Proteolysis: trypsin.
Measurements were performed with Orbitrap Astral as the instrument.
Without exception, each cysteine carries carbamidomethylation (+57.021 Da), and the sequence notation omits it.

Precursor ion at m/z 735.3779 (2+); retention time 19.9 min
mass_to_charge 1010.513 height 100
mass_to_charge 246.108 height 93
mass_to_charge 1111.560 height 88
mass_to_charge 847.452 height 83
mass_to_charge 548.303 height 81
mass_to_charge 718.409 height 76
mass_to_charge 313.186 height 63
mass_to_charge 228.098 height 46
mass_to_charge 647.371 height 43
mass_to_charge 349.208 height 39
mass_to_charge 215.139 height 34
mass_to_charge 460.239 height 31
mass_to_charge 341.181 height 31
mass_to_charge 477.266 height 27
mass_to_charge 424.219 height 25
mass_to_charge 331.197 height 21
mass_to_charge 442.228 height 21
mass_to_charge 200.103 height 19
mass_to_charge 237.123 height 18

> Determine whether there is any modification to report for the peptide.
Negative.

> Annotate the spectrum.
349.208  y3 +TTK
477.266  y4 +Q
548.303  y5 +A
647.371  y6 +V
718.409  y7 +A
847.452  y8 +E
1010.513  y9 +Y
1111.560  y10 +T
246.108  b3 +SGT
460.239  b5 +LT
331.197  y3-18
228.098  b3-18
341.181  b4-18
442.228  b5-18
200.103  AQ internal
215.139  TL internal

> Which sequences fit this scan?
SGTLTYEAVAQTTK (confidence 99%)

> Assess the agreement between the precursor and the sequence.
theoretical_mz=735.3777; error=+0.2 ppm.

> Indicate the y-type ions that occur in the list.
y3, y4, y5, y6, y7, y8, y9 and y10.

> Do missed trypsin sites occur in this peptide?
There are none.

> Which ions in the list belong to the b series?
b3 and b5.